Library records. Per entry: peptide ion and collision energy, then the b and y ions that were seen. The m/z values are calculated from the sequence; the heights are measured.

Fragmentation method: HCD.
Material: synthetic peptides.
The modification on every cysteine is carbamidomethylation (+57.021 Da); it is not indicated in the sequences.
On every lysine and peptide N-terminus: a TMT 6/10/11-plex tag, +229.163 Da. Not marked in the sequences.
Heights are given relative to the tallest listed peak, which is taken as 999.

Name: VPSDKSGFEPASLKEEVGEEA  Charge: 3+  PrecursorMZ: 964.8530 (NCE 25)
219.098 : 20 y2; 329.239 : 999 b1; 405.162 : 10 y4; 493.308 : 60 b5(2+)
504.230 : 30 y5; 513.323 : 10 b3; 536.824 : 60 b6(2+); 565.335 : 50 b7(2+)
628.350 : 350 b4; 633.273 : 20 y6; 638.869 : 140 b8(2+); 703.390 : 909 b9(2+)
744.393 : 130 y12(2+); 751.916 : 40 b10(2+); 762.315 : 10 y7; 787.435 : 120 b11(2+)
808.914 : 10 y13(2+); 830.951 : 60 b12(2+); 887.493 : 60 b13(2+); 1066.122 : 30 b14(2+)
1119.573 : 40 y8; 1130.643 : 30 b15(2+); 1133.104 : 260 y17(2+); 1195.165 : 20 b16(2+)
1232.657 : 10 y9; 1276.730 : 10 b8; 1282.660 : 460 y20(2+); 1319.689 : 30 y10
1405.773 : 30 b9; 1487.779 : 100 y12

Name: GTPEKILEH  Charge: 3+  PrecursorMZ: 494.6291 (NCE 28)
156.077 : 300 y1; 285.119 : 60 y2; 388.239 : 20 b2; 398.203 : 30 y3
486.300 : 220 b5(2+); 542.842 : 330 b6(2+); 547.824 : 20 y7(2+); 599.384 : 430 b7(2+)
614.335 : 20 b4; 663.905 : 999 b8(2+)

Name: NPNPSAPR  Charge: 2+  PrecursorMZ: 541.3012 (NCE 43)
175.119 : 180 y1; 272.172 : 270 y2; 343.209 : 90 y3; 344.213 : 999 b1
430.241 : 30 y4; 441.266 : 90 b2; 527.294 : 460 y5; 555.309 : 589 b3
641.337 : 60 y6; 738.389 : 749 y7; 739.394 : 430 b5; 810.431 : 90 b6

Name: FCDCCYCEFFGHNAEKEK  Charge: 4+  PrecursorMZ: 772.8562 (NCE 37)
376.276 : 430 y1; 377.239 : 170 b1; 431.792 : 110 y3(2+); 438.591 : 180 y7(3+)
457.598 : 70 y8(3+); 496.313 : 140 y4(2+); 505.318 : 200 y2; 506.621 : 90 y9(3+)
531.832 : 390 y5(2+); 537.269 : 170 b2; 555.644 : 130 y10(3+); 588.853 : 819 y6(2+)
598.658 : 50 y11(3+); 652.001 : 40 y12(3+); 652.296 : 529 b3; 657.383 : 509 y7(2+)
685.893 : 999 y8(2+); 759.427 : 759 y9(2+); 812.327 : 400 b4; 832.962 : 470 y10(2+)
862.576 : 60 y3; 897.483 : 210 y11(2+); 972.357 : 470 b5; 977.498 : 210 y12(2+)
1059.030 : 60 y13(2+); 1062.656 : 40 y5; 1135.421 : 260 b6; 1176.699 : 70 y6
1424.494 : 80 b8

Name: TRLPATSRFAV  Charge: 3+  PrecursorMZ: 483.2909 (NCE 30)
118.086 : 444 y1; 189.123 : 333 y2; 244.163 : 999 b2(2+); 300.705 : 444 b3(2+)
384.750 : 111 b5(2+); 424.735 : 555 y8(2+); 435.274 : 444 b6(2+); 559.327 : 111 y10(2+)
579.325 : 333 y5; 680.373 : 888 y6; 751.410 : 444 y7; 848.462 : 999 y8
961.547 : 111 y9